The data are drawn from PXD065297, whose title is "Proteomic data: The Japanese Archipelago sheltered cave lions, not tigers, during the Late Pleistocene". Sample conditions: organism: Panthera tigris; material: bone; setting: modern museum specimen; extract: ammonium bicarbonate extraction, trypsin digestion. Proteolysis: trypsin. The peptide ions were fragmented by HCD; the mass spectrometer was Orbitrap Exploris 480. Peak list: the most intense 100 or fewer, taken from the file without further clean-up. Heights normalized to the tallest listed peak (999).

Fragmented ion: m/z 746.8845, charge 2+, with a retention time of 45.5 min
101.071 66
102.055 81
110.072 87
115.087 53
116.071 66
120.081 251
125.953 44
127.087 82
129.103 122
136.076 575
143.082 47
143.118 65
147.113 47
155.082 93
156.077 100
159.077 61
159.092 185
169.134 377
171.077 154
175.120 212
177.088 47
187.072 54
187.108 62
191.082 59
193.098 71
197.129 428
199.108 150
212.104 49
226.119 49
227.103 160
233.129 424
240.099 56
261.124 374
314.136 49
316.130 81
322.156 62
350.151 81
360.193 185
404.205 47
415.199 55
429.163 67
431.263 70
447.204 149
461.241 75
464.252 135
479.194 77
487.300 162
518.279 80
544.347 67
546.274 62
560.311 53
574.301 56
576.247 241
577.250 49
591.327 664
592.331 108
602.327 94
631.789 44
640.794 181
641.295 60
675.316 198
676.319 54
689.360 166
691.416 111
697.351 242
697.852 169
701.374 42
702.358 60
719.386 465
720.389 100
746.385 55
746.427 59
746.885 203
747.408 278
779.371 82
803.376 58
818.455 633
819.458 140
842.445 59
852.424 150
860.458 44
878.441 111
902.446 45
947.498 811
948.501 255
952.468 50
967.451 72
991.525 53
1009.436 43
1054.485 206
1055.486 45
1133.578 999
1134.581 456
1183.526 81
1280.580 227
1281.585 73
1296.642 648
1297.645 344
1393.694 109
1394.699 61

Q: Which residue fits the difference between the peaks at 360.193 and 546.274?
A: For a gap of 186.081, the match is tryptophan (W), with residue mass 186.079.

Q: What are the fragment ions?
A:
- 175.120: y1
- 591.327: y5
- 719.386: y6
- 818.455: y7
- 947.498: y8
- 1133.578: y9
- 1296.642: y10
- 1393.694: y11
- 697.351: y11^2
- 197.129: b2
- 360.193: b3
- 546.274: b4
- 675.316: b5
- 902.446: b7
- 574.301: y5-NH3
- 701.374: y6-H2O
- 702.358: y6-NH3
- 169.134: a2
- 518.279: a4
- 746.885: prec^2
- 226.119: QP internal
- 233.129: PY-CO internal
- 261.124: PY internal
- 316.130: WE internal
- 322.156: YW-CO internal
- 350.151: YW internal
- 415.199: WEV internal
- 447.204: PYW internal
- 479.194: YWE internal
- 576.247: PYWE internal
- 803.376: PYWEVQ internal
- 101.071: Q immonium
- 102.055: E immonium
- 120.081: F immonium
- 136.076: Y immonium
- 159.092: W immonium
- 577.250: PYWE internal M+1
- 592.331: y5 M+1
- 676.319: b5 M+1
- 697.852: y11^2 M+1
- 720.389: y6 M+1
- 819.458: y7 M+1
- 948.501: y8 M+1
- 1134.581: y9 M+1
- 1297.645: y10 M+1
- 1394.699: y11 M+1

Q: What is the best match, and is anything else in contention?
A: VPYWEVQPATFR (confident, 99%)

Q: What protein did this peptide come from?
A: Biglycan (BGN, A0A8C8XXM3, Panthera leo), residues 343 to 354 (not unique: other genes encoding it, 1).

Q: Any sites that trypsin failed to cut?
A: No missed sites.

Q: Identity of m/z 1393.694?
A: What appears at m/z 1393.694 is y11, namely the last 11 residues (PYWEVQPATFR), charge 1+.

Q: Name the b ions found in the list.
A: b2, b3, b4, b5 and b7.